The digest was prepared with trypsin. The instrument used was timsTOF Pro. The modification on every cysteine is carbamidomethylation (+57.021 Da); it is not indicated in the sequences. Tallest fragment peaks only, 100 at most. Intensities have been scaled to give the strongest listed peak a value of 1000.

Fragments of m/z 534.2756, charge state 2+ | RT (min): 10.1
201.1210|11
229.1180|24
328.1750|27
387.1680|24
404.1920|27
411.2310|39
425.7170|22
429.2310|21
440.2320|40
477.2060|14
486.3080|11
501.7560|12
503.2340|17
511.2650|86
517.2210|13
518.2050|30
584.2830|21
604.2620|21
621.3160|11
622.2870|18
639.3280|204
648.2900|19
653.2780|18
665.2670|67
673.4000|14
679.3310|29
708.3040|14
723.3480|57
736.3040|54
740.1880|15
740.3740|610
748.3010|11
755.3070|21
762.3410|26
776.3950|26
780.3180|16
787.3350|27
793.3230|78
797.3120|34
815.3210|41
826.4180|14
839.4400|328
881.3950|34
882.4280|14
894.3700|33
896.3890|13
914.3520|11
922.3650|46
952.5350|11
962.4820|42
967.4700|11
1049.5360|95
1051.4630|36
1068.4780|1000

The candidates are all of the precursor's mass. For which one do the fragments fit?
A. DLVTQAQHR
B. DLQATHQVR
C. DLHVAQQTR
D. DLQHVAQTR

Pick A, DLVTQAQHR.

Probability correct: 99%
Peak labels:
440.23,y3
511.27,y4
639.33,y5
740.37,y6
839.44,y7
952.54,y8
229.12,b2
429.23,b4
723.35,y6-NH3
201.12,a2